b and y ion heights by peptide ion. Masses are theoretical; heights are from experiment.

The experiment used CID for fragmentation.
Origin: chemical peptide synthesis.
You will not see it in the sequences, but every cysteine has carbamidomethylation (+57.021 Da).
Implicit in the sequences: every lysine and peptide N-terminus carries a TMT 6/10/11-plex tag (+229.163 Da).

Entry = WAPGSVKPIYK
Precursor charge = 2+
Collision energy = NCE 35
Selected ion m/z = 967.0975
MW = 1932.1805
Mz:376.28; height:11; id:y1
Mz:416.25; height:36; id:b1
Mz:487.29; height:51; id:b2
Mz:539.34; height:19; id:y2
Mz:553.87; height:5; id:y5^2
Mz:592.86; height:7; id:b7^2
Mz:603.40; height:2; id:y6^2
Mz:641.36; height:5; id:b4
Mz:646.92; height:3; id:y7^2
Mz:652.42; height:2; id:y3
Mz:675.43; height:4; id:y8^2
Mz:697.93; height:6; id:b9^2
Mz:723.96; height:92; id:y9^2
Mz:728.39; height:10; id:b5
Mz:749.48; height:80; id:y4
Mz:759.48; height:35; id:y10^2
Mz:779.46; height:12; id:b10^2
Mz:827.46; height:12; id:b6
Mz:1106.73; height:29; id:y5
Mz:1184.72; height:46; id:b7
Mz:1205.80; height:7; id:y6
Mz:1281.77; height:1; id:b8
Mz:1292.83; height:9; id:y7
Mz:1349.86; height:8; id:y8
Mz:1394.86; height:9; id:b9
Mz:1446.91; height:100; id:y9
Mz:1517.95; height:24; id:y10
Mz:1557.92; height:7; id:b10

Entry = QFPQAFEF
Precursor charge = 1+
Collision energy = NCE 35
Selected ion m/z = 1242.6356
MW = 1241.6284
Mz:358.23; height:8; id:b1
Mz:505.30; height:43; id:b2
Mz:602.35; height:3; id:b3
Mz:730.41; height:25; id:b4
Mz:738.35; height:19; id:y6
Mz:801.45; height:43; id:b5
Mz:885.41; height:20; id:y7
Mz:948.51; height:53; id:b6
Mz:1077.56; height:100; id:b7

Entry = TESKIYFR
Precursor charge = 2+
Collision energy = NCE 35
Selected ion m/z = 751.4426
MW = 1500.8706
Mz:322.19; height:12; id:y2
Mz:331.22; height:19; id:b1
Mz:452.78; height:16; id:b4^2
Mz:460.26; height:39; id:b2
Mz:478.30; height:17; id:y5^2
Mz:485.25; height:29; id:y3
Mz:509.32; height:36; id:b5^2
Mz:521.82; height:57; id:y6^2
Mz:547.29; height:18; id:b3
Mz:586.34; height:32; id:y7^2
Mz:590.85; height:62; id:b6^2
Mz:598.33; height:20; id:y4
Mz:664.39; height:63; id:b7^2
Mz:904.55; height:30; id:b4
Mz:955.59; height:25; id:y5
Mz:1017.63; height:20; id:b5
Mz:1042.62; height:65; id:y6
Mz:1171.67; height:39; id:y7
Mz:1180.70; height:20; id:b6
Mz:1327.77; height:100; id:b7

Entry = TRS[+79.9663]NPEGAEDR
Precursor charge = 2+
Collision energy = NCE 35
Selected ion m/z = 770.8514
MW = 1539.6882
Mz:290.15; height:26; id:y2
Mz:331.22; height:3; id:b1
Mz:419.19; height:5; id:y3
Mz:444.20; height:13; id:y8^2
Mz:487.32; height:20; id:b2
Mz:526.24; height:3; id:b7^2
Mz:527.70; height:7; id:y9^2
Mz:547.25; height:92; id:y5
Mz:605.75; height:9; id:y10^2
Mz:626.28; height:11; id:b9^2
Mz:654.32; height:7; id:b3
Mz:676.29; height:11; id:y6
Mz:683.80; height:21; id:b10^2
Mz:773.34; height:3; id:y7
Mz:865.41; height:4; id:b5
Mz:887.39; height:32; id:y8
Mz:994.46; height:53; id:b6
Mz:1051.48; height:9; id:b7
Mz:1054.38; height:12; id:y9
Mz:1122.51; height:3; id:b8
Mz:1210.48; height:3; id:y10
Mz:1251.56; height:35; id:b9
Mz:1366.58; height:100; id:b10

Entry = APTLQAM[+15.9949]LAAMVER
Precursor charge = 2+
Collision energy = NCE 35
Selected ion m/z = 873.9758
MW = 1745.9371
Mz:301.21; height:84; id:b1
Mz:304.16; height:4; id:y2
Mz:398.26; height:4; id:b2
Mz:403.23; height:8; id:y3
Mz:499.31; height:16; id:b3
Mz:504.25; height:18; id:y9^2
Mz:534.27; height:14; id:y4
Mz:568.28; height:8; id:y10^2
Mz:605.31; height:24; id:y5
Mz:612.39; height:29; id:b4
Mz:624.83; height:2; id:y11^2
Mz:676.34; height:25; id:y6
Mz:723.88; height:41; id:y13^2
Mz:740.45; height:41; id:b5
Mz:789.43; height:24; id:y7
Mz:811.49; height:33; id:b6
Mz:936.46; height:12; id:y8
Mz:958.52; height:10; id:b7
Mz:1007.50; height:35; id:y9
Mz:1071.61; height:45; id:b8
Mz:1135.56; height:24; id:y10
Mz:1142.64; height:14; id:b9
Mz:1213.68; height:12; id:b10
Mz:1248.64; height:10; id:y11
Mz:1344.72; height:8; id:b11
Mz:1349.69; height:6; id:y12
Mz:1443.79; height:6; id:b12
Mz:1446.74; height:100; id:y13
Mz:1572.83; height:22; id:b13

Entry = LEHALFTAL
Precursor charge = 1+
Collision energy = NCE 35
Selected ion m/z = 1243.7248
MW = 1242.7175
Mz:472.30; height:17; id:b2
Mz:609.36; height:33; id:b3
Mz:680.39; height:65; id:b4
Mz:772.44; height:8; id:y7
Mz:793.48; height:85; id:b5
Mz:901.48; height:4; id:y8
Mz:940.55; height:100; id:b6
Mz:1041.59; height:34; id:b7
Mz:1112.63; height:67; id:b8

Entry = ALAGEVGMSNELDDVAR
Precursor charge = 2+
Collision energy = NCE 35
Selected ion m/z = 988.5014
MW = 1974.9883
Mz:301.21; height:19; id:b1
Mz:345.22; height:31; id:y3
Mz:414.29; height:40; id:b2
Mz:460.25; height:55; id:y4
Mz:485.33; height:36; id:b3
Mz:542.35; height:21; id:b4
Mz:575.28; height:6; id:y5
Mz:671.39; height:100; id:b5
Mz:688.36; height:23; id:y6
Mz:770.46; height:57; id:b6
Mz:817.41; height:8; id:y7
Mz:827.48; height:39; id:b7
Mz:931.45; height:13; id:y8
Mz:958.52; height:28; id:b8
Mz:1018.48; height:31; id:y9
Mz:1045.55; height:13; id:b9
Mz:1149.52; height:16; id:y10
Mz:1159.60; height:11; id:b10
Mz:1206.54; height:87; id:y11
Mz:1288.64; height:27; id:b11
Mz:1305.61; height:55; id:y12
Mz:1401.72; height:9; id:b12
Mz:1434.65; height:9; id:y13
Mz:1491.67; height:50; id:y14
Mz:1516.75; height:48; id:b13
Mz:1562.71; height:40; id:y15
Mz:1631.78; height:37; id:b14
Mz:1675.80; height:23; id:y16
Mz:1730.85; height:5; id:b15
Mz:1801.88; height:10; id:b16

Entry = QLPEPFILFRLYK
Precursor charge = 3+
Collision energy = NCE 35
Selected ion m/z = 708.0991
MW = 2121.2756
Mz:358.23; height:56; id:b1
Mz:376.28; height:26; id:y1
Mz:404.77; height:1; id:y4^2
Mz:471.31; height:56; id:b2
Mz:478.30; height:3; id:y5^2
Mz:534.84; height:4; id:y6^2
Mz:539.34; height:27; id:y2
Mz:568.37; height:1; id:b3
Mz:591.38; height:5; id:y7^2
Mz:652.42; height:31; id:y3
Mz:697.41; height:45; id:b4
Mz:713.44; height:83; id:y9^2
Mz:735.94; height:16; id:b10^2
Mz:777.97; height:2; id:y10^2
Mz:792.48; height:6; id:b11^2
Mz:808.52; height:4; id:y4
Mz:826.49; height:100; id:y11^2
Mz:874.01; height:14; id:b12^2
Mz:883.03; height:98; id:y12^2
Mz:941.53; height:16; id:b6
Mz:955.59; height:3; id:y5
Mz:1054.61; height:11; id:b7
Mz:1068.68; height:5; id:y6
Mz:1167.70; height:6; id:b8
Mz:1181.76; height:2; id:y7
Mz:1314.77; height:1; id:b9
Mz:1425.88; height:4; id:y9
Mz:1651.98; height:2; id:y11

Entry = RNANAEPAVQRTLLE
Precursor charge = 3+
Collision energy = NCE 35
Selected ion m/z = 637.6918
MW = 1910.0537
Mz:261.14; height:3; id:y2
Mz:343.20; height:11; id:b4^2
Mz:378.72; height:19; id:b5^2
Mz:386.27; height:3; id:b1
Mz:429.76; height:19; id:y7^2
Mz:443.24; height:100; id:b6^2
Mz:475.28; height:6; id:y4
Mz:491.77; height:25; id:b7^2
Mz:500.31; height:6; id:b2
Mz:513.80; height:17; id:y9^2
Mz:527.29; height:31; id:b8^2
Mz:571.35; height:6; id:b3
Mz:576.82; height:11; id:b9^2
Mz:578.32; height:8; id:y10^2
Mz:613.84; height:22; id:y11^2
Mz:631.38; height:50; id:y5
Mz:670.86; height:6; id:y12^2
Mz:685.39; height:6; id:b4
Mz:706.38; height:6; id:y13^2
Mz:718.90; height:17; id:b11^2
Mz:756.43; height:11; id:b5
Mz:759.44; height:28; id:y6
Mz:769.42; height:14; id:b12^2
Mz:825.97; height:19; id:b13^2
Mz:858.50; height:17; id:y7
Mz:882.51; height:19; id:b14^2
Mz:885.47; height:25; id:b6
Mz:929.54; height:11; id:y8
Mz:1026.59; height:61; id:y9

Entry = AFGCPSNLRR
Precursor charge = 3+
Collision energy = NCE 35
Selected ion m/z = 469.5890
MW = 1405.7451
Mz:166.11; height:3; id:y2^2
Mz:175.12; height:24; id:y1
Mz:222.66; height:3; id:y3^2
Mz:279.68; height:2; id:y4^2
Mz:301.21; height:9; id:b1
Mz:331.22; height:5; id:y2
Mz:371.72; height:32; id:y6^2
Mz:444.30; height:11; id:y3
Mz:448.28; height:68; id:b2
Mz:451.73; height:13; id:y7^2
Mz:480.25; height:10; id:y8^2
Mz:505.30; height:37; id:b3
Mz:553.78; height:17; id:y9^2
Mz:558.35; height:7; id:y4
Mz:616.82; height:100; id:b9^2
Mz:645.38; height:5; id:y5
Mz:665.33; height:58; id:b4
Mz:742.43; height:4; id:y6
Mz:963.46; height:2; id:b7
Mz:1076.54; height:1; id:b8

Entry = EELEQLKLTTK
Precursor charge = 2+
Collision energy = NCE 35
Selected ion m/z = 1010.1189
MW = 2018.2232
Mz:359.21; height:25; id:b1
Mz:376.28; height:37; id:y1
Mz:477.32; height:41; id:y2
Mz:488.26; height:63; id:b2
Mz:524.86; height:13; id:y5^2
Mz:578.37; height:63; id:y3
Mz:581.40; height:10; id:y6^2
Mz:601.34; height:38; id:b3
Mz:645.43; height:48; id:y7^2
Mz:664.89; height:40; id:b7^2
Mz:691.46; height:84; id:y4
Mz:709.95; height:20; id:y8^2
Mz:721.44; height:27; id:b8^2
Mz:730.38; height:92; id:b4
Mz:766.49; height:61; id:y9^2
Mz:771.96; height:24; id:b9^2
Mz:822.48; height:43; id:b10^2
Mz:831.02; height:77; id:y10^2
Mz:858.44; height:90; id:b5
Mz:971.52; height:68; id:b6
Mz:1048.71; height:92; id:y5
Mz:1161.80; height:51; id:y6
Mz:1289.86; height:60; id:y7
Mz:1328.78; height:100; id:b7
Mz:1418.90; height:36; id:y8
Mz:1441.87; height:67; id:b8
Mz:1531.98; height:29; id:y9
Mz:1542.91; height:21; id:b9
Mz:1643.96; height:17; id:b10
Mz:1661.02; height:19; id:y10

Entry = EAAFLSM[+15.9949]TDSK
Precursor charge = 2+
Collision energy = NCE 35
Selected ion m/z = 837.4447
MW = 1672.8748
Mz:359.21; height:14; id:b1
Mz:430.25; height:14; id:b2
Mz:463.31; height:100; id:y2
Mz:501.29; height:29; id:b3
Mz:578.33; height:14; id:y3
Mz:648.36; height:43; id:b4
Mz:658.34; height:14; id:y10^2
Mz:761.44; height:43; id:b5
Mz:848.47; height:14; id:b6
Mz:913.45; height:29; id:y6
Mz:1211.58; height:43; id:b9

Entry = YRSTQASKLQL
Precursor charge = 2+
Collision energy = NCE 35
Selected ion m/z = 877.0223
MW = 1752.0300
Mz:393.23; height:2; id:b1
Mz:549.33; height:4; id:b2
Mz:680.91; height:2; id:y10^2
Mz:690.90; height:34; id:b8^2
Mz:730.50; height:5; id:y4
Mz:737.41; height:2; id:b4
Mz:747.45; height:33; id:b9^2
Mz:811.47; height:100; id:b10^2
Mz:817.53; height:8; id:y5
Mz:865.47; height:3; id:b5
Mz:888.57; height:4; id:y6
Mz:936.51; height:3; id:b6
Mz:1016.63; height:3; id:y7
Mz:1023.54; height:3; id:b7
Mz:1117.68; height:4; id:y8
Mz:1204.71; height:9; id:y9
Mz:1493.88; height:2; id:b9

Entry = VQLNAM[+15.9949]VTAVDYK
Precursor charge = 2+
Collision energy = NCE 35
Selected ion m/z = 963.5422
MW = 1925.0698
Mz:329.24; height:10; id:b1
Mz:376.28; height:10; id:y1
Mz:457.30; height:17; id:b2
Mz:539.34; height:100; id:y2
Mz:570.38; height:13; id:b3
Mz:654.37; height:23; id:y3
Mz:684.42; height:19; id:b4
Mz:753.43; height:11; id:y4
Mz:755.46; height:20; id:b5
Mz:824.47; height:16; id:y5
Mz:902.50; height:8; id:b6
Mz:925.52; height:22; id:y6
Mz:1001.57; height:9; id:b7
Mz:1024.59; height:13; id:y7
Mz:1102.61; height:6; id:b8
Mz:1171.62; height:5; id:y8
Mz:1173.65; height:6; id:b9
Mz:1242.66; height:6; id:y9
Mz:1272.72; height:10; id:b10
Mz:1356.70; height:8; id:y10
Mz:1387.75; height:39; id:b11
Mz:1469.79; height:5; id:y11
Mz:1550.81; height:3; id:b12
Mz:1597.85; height:6; id:y12